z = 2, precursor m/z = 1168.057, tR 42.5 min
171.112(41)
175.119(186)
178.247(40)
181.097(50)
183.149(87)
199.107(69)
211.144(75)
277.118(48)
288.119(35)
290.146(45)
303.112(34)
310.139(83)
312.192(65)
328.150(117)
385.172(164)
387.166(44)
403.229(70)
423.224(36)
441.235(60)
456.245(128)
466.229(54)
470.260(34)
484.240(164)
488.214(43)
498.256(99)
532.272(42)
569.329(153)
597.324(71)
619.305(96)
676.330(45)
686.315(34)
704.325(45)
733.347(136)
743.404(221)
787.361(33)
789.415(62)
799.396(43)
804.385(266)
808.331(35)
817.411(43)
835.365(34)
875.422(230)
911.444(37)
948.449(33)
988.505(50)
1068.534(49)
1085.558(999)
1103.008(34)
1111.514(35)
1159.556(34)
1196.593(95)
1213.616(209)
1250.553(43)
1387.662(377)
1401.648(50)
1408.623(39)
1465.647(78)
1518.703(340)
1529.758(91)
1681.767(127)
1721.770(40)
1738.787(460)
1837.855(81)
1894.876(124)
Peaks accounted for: y10 1085.558, y15 1738.787, y12 1387.662, y13 1518.703, y7 804.385, y8 875.422, y11 1213.616, y1 175.119, int(PTEGV) 484.240, int(PTEG) 385.172, a6 569.329, y6 733.347, y14 1681.767, y17 1894.876, int(PTE) 328.150, b5 498.256, y5 619.305, y11-NH3 1196.593, a2 183.149, int(PTE-H2O) 310.139, y16 1837.855, b2 211.144, b6 597.324, y3 403.229, int(PT) 199.107, b3 312.192, a8 789.415, b4 441.235, y9 988.505, int(PT-H2O) 181.097, y10-NH3 1068.534, y2 290.146, b8-H2O 799.396, b11 1250.553, b8 817.411, y4 532.272, int(PT-CO) 171.112, y15-NH3 1721.770, b4-H2O 423.224, y20^2 1111.514, int(TEG) 288.119, int(C[Propionamide]Q) 303.112, a5 470.260, y20-NH3^2 1103.008, y7-NH3 787.361, b9 948.449
Peptide matches:
* LPTEGVGYMC[Propionamide]QPLAANSEIDR (confidence 90%)
Mods: propionamide on C10 | Monoisotopic mass: 2334.0984 Da | Explained intensity: 84% | Bond coverage: 20 of 20 | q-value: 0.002

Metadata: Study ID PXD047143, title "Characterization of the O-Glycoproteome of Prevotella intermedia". Sample: Prevotella intermedia ATCC 25611 = DSM 20706. Sample details: strain: ATCC 25611. Digestion protease: trypsin. MS used: Orbitrap Fusion Lumos.